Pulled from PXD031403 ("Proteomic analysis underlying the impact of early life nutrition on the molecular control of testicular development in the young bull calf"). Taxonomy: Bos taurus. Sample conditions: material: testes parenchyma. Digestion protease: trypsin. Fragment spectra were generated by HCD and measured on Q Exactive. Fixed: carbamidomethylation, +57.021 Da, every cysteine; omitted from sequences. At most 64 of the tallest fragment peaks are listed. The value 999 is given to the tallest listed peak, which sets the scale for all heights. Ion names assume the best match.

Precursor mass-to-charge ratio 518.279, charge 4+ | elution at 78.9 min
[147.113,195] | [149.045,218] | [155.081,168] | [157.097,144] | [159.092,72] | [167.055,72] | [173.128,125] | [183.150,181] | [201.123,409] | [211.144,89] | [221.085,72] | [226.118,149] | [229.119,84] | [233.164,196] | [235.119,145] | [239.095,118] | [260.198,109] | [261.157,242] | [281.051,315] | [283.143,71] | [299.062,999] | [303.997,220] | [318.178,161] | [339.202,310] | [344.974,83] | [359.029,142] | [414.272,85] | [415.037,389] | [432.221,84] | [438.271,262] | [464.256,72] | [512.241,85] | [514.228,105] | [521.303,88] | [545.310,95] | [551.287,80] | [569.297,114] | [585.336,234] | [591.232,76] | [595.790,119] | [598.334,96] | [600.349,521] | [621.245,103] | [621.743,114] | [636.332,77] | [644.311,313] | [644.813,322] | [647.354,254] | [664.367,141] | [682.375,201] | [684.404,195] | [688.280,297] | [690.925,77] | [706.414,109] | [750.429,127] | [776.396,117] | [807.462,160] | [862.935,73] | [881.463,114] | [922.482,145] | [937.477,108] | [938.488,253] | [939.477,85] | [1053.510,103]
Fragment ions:
147.113: y1
159.092: W immonium
183.150: a2
211.144: b2
260.198: y2
339.202: b3
438.271: b4
585.336: b5
595.790: y10^2+
600.349: y5
644.311: y11^2+
644.813: y11^2+ isotope
684.404: b6
688.280: int. PHSHND
1053.510: y9
Top candidate: PLQVFVVPHSHNDPGWLK
Reliability: almost certain, 99%
Modified residues: none; Calculated monoisotopic mass: 2069.0847 Da; Backbone bonds with an ion: 11 of 17; Protein match: Alpha-mannosidase (MAN2A1, F1N7T2); Protein's organism: Bos taurus; Precursor neutral mass: 2069.087 Da